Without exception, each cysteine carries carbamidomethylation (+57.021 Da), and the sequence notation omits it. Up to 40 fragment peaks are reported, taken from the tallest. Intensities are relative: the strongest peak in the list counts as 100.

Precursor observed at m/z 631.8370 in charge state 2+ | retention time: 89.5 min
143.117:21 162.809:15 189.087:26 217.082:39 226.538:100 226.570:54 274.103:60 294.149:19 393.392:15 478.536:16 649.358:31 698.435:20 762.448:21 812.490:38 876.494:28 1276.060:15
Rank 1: TDGLNLIELM[Oxidation]K
Posterior probability: 0.99
Mods: oxidation on M10 | Chemical formula: C54H95N13O19S | Monoisotopic mass: 1261.6588 Da | Share of listed intensity explained: 50% | Cleavages seen: 6 of 10 | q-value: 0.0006 | Observed mass: 1261.659 Da
Peak labels:
a(2) 189.087
b(2) 217.082
b(3) 274.103
y(2) 294.149
y(5) 649.358
y(6) 762.448
y(7)-CH4SO 812.490
y(7) 876.494

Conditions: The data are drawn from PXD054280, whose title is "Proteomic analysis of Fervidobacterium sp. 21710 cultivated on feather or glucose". Conditions of this sample: organism: Fervidobacterium sp; strain: DSM 21710; genome: CP126500. enzyme=trypsin. The peptides were measured on Orbitrap Exploris 480.